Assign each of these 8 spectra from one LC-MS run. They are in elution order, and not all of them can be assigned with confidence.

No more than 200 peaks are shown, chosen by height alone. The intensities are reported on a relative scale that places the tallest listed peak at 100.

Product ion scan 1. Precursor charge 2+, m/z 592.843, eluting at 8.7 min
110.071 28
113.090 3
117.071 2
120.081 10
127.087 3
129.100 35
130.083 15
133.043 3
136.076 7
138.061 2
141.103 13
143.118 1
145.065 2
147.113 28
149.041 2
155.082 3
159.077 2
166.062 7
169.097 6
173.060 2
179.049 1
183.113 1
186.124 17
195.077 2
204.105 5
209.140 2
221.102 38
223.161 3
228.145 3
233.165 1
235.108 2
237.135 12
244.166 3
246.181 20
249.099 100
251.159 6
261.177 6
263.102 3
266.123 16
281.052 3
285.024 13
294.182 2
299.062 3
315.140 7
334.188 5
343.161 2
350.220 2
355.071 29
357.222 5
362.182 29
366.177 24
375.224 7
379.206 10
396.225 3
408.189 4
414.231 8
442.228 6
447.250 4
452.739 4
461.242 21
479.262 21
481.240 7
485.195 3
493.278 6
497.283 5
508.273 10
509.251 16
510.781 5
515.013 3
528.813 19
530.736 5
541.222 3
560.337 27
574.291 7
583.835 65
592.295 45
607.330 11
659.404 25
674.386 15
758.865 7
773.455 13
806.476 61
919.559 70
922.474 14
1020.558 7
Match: QHLFVK[Carbamidomethyl]EVK (70%)
Measured neutral mass: 1183.671 Da
Fragment ions: 110.071 immonium H, 120.081 immonium F, 147.113 y1, 246.181 y2, 249.099 b2-17, 266.123 b2, 362.182 b3-17, 375.224 y3, 379.206 b3, 396.225 int(VK[Carbamidomethyl]E-18), 414.231 int(VK[Carbamidomethyl]E), 461.242 b7-18(2+), 497.283 int(HLFV), 508.273 b4-18, 509.251 b4-17, 510.781 b8-18(2+), 528.813 y8(2+), 560.337 y4, 583.835 prec-18(2+), 607.330 b5-18, 659.404 y5, 806.476 y6, 919.559 y7, 922.474 b7-17, 1020.558 b8-18

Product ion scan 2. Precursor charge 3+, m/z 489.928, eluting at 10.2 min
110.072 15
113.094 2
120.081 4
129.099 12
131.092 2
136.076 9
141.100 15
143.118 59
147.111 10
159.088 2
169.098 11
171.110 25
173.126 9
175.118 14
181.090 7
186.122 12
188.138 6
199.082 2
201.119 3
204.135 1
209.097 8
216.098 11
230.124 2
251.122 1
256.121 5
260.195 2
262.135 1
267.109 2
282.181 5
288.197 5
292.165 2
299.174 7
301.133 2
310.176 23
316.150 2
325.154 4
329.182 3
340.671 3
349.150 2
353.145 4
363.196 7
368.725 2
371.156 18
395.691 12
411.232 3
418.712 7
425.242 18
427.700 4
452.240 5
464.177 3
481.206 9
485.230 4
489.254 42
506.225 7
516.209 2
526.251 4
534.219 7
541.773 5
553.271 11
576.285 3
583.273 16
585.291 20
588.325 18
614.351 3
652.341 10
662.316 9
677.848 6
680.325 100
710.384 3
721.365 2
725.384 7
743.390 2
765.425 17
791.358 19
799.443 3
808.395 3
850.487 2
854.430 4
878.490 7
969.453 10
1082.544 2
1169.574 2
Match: LK[Carbamidomethyl]SLDEHYHIR (70%)
Measured neutral mass: 1466.762 Da
Fragment ions: 110.072 immonium H, 136.076 immonium Y, 141.100 b2-18(2+), 175.118 y1, 282.181 b2-17, 316.150 int(SLD), 363.196 y5(2+), 418.712 y6-18(2+), 485.230 y7(2+), 541.773 y8(2+), 576.285 y9-18(2+), 585.291 y9(2+), 588.325 y4, 614.351 b5, 677.848 y10(2+), 725.384 y5, 743.390 b6, 854.430 y6, 969.453 y7, 1082.544 y8, 1169.574 y9

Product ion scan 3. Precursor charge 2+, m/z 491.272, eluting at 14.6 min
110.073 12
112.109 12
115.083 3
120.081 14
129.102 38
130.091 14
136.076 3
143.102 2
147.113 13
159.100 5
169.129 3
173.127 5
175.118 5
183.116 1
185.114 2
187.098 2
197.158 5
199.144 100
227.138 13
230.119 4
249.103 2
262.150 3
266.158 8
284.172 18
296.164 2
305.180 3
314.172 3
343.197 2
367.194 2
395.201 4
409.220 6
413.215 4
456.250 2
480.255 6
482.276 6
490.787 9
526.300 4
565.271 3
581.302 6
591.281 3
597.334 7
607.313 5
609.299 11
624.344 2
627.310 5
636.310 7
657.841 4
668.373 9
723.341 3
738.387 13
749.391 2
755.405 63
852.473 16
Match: [Delta:H(2)C(2)]-SISAALEHK (85%)
PTMs: an acetaldehyde adduct on the N-terminus
Explained intensity: 59%
Bond coverage: 7 of 8
Protein match: Apolipoprotein B-100 (APOB, P04114)
Organism: Homo sapiens
Measured neutral mass: 980.529 Da
Fragment ions: 110.073 immonium H, 129.102 y1-18, 147.113 y1, 199.144 a2, 227.138 b2, 284.172 y2, 296.164 b3-18, 314.172 b3, 343.197 int(ISAA), 367.194 b4-18, 395.201 y3-18, 413.215 y3, 456.250 b5, 526.300 y4, 597.334 y5, 668.373 y6, 755.405 y7

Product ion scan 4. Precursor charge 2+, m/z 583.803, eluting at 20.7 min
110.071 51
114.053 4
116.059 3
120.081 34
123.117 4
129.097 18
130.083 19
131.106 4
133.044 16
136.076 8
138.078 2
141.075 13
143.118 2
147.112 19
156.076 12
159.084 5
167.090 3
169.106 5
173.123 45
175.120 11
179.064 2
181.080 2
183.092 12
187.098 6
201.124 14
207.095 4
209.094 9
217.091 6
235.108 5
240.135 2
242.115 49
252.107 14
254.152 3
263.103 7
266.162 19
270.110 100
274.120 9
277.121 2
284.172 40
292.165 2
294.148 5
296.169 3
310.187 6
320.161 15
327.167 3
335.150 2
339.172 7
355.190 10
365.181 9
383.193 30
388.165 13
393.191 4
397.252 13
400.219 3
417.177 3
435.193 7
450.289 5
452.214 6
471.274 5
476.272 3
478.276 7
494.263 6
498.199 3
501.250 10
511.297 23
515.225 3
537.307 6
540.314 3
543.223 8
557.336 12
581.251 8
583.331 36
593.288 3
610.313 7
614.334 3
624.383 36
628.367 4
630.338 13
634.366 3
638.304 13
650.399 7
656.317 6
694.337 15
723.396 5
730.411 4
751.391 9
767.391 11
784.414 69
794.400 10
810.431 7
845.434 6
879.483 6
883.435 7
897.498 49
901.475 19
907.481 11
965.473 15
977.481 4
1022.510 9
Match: [Delta:H(2)C(2)]-ENLC[Carbamidomethyl]LNLHK (90%)
PTMs: an acetaldehyde adduct on the N-terminus and carbamidomethylation on C4
Explained intensity: 49%
Bond coverage: 7 of 8
Protein match: Apolipoprotein B-100 (APOB, P04114)
Organism: Homo sapiens
Measured neutral mass: 1165.591 Da
Fragment ions: 110.071 immonium H, 133.044 immonium C(cam), 147.112 y1, 242.115 a2, 266.162 y2-18, 270.110 b2, 274.120 int(LC[Carbamidomethyl]), 284.172 y2, 365.181 b3-18, 383.193 b3, 388.165 int(NLC[Carbamidomethyl]), 397.252 y3, 478.276 int(LNLH), 501.250 int(NLC[Carbamidomethyl]L), 511.297 y4, 515.225 a4, 543.223 b4, 624.383 y5, 767.391 y6-17, 784.414 y6, 883.435 b7, 897.498 y7

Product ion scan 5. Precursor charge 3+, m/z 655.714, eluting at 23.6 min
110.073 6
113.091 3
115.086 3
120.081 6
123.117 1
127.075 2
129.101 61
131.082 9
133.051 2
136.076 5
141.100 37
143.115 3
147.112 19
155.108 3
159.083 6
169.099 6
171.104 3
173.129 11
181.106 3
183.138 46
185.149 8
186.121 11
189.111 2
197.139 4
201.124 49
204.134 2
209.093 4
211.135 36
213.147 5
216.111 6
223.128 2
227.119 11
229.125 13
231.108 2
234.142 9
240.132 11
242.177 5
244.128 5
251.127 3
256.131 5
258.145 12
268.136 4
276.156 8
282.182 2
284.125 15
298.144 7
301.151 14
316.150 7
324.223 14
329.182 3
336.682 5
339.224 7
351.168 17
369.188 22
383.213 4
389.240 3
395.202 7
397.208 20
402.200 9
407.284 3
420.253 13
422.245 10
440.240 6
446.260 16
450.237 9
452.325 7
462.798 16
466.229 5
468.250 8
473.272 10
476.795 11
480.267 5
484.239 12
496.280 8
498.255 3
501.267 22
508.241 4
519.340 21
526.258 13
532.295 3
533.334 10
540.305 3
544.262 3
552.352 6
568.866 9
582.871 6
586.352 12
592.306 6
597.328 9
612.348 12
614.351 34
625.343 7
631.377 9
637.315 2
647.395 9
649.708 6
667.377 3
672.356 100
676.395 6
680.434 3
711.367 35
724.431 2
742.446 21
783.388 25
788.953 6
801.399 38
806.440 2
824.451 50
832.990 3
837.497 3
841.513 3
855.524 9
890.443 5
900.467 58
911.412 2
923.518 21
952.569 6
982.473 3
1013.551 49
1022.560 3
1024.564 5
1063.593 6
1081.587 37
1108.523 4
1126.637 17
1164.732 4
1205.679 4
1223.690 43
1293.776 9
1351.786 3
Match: K[Carbamidomethyl]DTVIKPLLVEPEGLEK (50%); else [Carbamidomethyl]-KDTVIKPLLVEPEGLEK (20%); else KD[Carbamidomethyl]TVIKPLLVEPEGLEK (10%)
The doubt is over which residue is modified.
Measured neutral mass: 1964.120 Da
Fragment ions (top candidate): 129.101 y1-18, 147.112 y1, 173.129 int(TV-28), 201.124 int(TV), 258.145 y2-18, 276.156 y2, 284.125 b2-17, 301.151 b2, 316.150 int(DTV), 336.682 y6(2+), 389.240 y3, 397.208 int(PEGL), 402.200 b3, 420.253 b7(2+), 446.260 y4, 452.325 int(IKPL), 473.272 a4, 476.795 b8(2+), 484.239 b4-17, 501.267 b4, 533.334 b9(2+), 582.871 b10(2+), 586.352 a5, 597.328 b5-17, 612.348 y11(2+), 614.351 b5, 647.395 b11(2+), 649.708 prec-18(3+), 672.356 y6, 676.395 y12(2+), 724.431 b6-18, 742.446 b6, 783.388 y7-18, 788.953 b14(2+), 801.399 y7, 832.990 y15(2+), 900.467 y8, 1013.551 y9, 1126.637 y10, 1164.732 b10, 1205.679 y11-18, 1223.690 y11, 1293.776 b11, 1351.786 y12

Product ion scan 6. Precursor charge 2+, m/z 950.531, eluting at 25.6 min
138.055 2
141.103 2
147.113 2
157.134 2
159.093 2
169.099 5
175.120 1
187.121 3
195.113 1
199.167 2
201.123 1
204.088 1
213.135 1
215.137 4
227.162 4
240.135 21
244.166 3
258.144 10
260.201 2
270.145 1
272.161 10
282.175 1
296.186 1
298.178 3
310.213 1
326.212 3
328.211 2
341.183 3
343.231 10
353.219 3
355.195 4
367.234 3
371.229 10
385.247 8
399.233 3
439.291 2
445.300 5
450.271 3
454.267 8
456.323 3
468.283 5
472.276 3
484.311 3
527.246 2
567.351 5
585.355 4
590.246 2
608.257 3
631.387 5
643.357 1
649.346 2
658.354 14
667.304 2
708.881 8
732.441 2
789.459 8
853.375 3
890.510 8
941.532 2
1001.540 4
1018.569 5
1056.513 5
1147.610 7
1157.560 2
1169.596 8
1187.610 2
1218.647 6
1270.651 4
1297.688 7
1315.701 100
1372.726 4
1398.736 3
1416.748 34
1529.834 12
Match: VSALLTPAEQTGTWK[Carbamidomethyl]LK (75%)
Measured neutral mass: 1899.047 Da
Fragment ions: 147.113 y1, 159.093 immonium W, 169.099 b2-18, 240.135 b3-18, 258.144 b3, 270.145 int(TPA), 272.161 int(SAL), 343.231 a4, 353.219 b4-18, 371.229 b4, 385.247 int(SALL), 484.311 b5, 527.246 int(PAEQT), 567.351 b6-18, 585.355 b6, 631.387 y4, 649.346 y11-18(2+), 658.354 y11(2+), 708.881 y12(2+), 732.441 y5, 789.459 y6, 890.510 y7, 941.532 prec-18(2+), 1001.540 y8-17, 1018.569 y8, 1147.610 y9, 1218.647 y10, 1297.688 y11-18, 1315.701 y11, 1398.736 y12-18, 1416.748 y12, 1529.834 y13

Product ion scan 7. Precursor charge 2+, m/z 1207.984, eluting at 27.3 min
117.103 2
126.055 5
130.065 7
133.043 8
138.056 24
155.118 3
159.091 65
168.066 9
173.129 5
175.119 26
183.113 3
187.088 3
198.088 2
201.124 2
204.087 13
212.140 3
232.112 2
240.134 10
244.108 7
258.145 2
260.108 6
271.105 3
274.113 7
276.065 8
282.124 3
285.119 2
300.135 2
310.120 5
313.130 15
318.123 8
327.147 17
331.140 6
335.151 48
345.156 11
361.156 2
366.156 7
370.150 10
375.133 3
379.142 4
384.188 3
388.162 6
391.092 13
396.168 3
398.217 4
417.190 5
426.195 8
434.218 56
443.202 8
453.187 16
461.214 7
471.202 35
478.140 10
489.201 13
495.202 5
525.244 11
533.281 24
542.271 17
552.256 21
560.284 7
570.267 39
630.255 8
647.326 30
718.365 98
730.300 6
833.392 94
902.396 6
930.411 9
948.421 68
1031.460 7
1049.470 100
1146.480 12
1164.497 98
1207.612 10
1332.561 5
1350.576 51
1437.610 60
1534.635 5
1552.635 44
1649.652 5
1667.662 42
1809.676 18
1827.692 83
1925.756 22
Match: GSWGTVC[Carbamidomethyl]DDSWDTS[Formyl]DANVVC[Carbamidomethyl]R (90%)
PTMs: carbamidomethylation on C7, formylation on S14 and carbamidomethylation on C20
Explained intensity: 82%
Bond coverage: 17 of 20
Protein match: Scavenger receptor cysteine-rich domain-containing protein DMBT1 (DMBT1, Q9UGM3)
Organism: Homo sapiens
Measured neutral mass: 2413.953 Da
Fragment ions: 133.043 immonium C(cam), 159.091 immonium W, 173.129 int(TV-28), 175.119 y1, 183.113 int(TV-18), 201.124 int(TV), 232.112 int(VC[Carbamidomethyl]-28), 240.134 int(GTV-18), 244.108 int(WG), 258.145 int(GTV), 260.108 int(VC[Carbamidomethyl]), 276.065 int(C[Carbamidomethyl]D), 313.130 b3-18, 318.123 y2-17, 327.147 int(WGT-18), 331.140 b3, 335.151 y2, 345.156 int(WGT), 361.156 int(TVC[Carbamidomethyl]), 370.150 b4-18, 375.133 int(VC[Carbamidomethyl]D), 388.162 b4, 391.092 int(C[Carbamidomethyl]DD), 417.190 y3-17, 434.218 y3, 471.202 b5-18, 533.281 y4, 570.267 b6-18, 647.326 y5, 718.365 y6, 730.300 b7-18, 833.392 y7, 930.411 y8-18, 948.421 y8, 1031.460 y9-18, 1049.470 y9, 1146.480 y10-18, 1164.497 y10, 1332.561 y11-18, 1350.576 y11, 1437.610 y12, 1534.635 y13-18, 1552.635 y13, 1649.652 y14-18, 1667.662 y14, 1809.676 y15-18, 1827.692 y15

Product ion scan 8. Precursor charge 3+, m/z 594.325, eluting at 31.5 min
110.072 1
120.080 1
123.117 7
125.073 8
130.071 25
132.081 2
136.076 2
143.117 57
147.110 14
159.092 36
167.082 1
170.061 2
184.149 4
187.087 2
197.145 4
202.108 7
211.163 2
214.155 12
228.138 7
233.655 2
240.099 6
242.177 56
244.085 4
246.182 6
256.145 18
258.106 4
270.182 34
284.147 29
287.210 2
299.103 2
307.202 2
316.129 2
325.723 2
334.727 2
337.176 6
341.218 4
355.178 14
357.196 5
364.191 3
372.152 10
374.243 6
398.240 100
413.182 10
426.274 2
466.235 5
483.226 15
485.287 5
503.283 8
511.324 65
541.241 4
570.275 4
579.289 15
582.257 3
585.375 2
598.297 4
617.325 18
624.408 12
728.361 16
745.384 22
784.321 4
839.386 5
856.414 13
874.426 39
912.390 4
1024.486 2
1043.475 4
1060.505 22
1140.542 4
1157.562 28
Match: [Carbamidomethyl]-IVQILPWEQNEQVK (75%)
Measured neutral mass: 1779.953 Da
Fragment ions: 143.117 a1, 159.092 immonium W, 240.099 int(EQ-18), 246.182 y2, 258.106 int(EQ), 270.182 b2, 316.129 int(WE), 341.218 int(VQI), 364.191 y6-18(2+), 372.152 int(EQN), 374.243 y3, 398.240 b3, 413.182 int(PWE), 503.283 y4, 511.324 b4, 541.241 int(PWEQ), 570.275 y9-18(2+), 579.289 y9(2+), 617.325 y5, 624.408 b5, 728.361 y6-17, 745.384 y6, 784.321 int(PWEQNE), 856.414 y7-18, 874.426 y7, 1043.475 y8-17, 1060.505 y8, 1140.542 y9-17, 1157.562 y9

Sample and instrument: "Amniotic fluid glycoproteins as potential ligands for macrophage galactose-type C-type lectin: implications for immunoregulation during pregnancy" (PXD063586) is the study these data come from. The sample comes from Homo sapiens. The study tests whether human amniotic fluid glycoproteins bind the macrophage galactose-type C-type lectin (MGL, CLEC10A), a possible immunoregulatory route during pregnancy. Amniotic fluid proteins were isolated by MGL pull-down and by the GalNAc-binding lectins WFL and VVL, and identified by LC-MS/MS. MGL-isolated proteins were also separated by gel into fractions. Digested with trypsin. Tandem mass spectra were obtained on Orbitrap Exploris 480.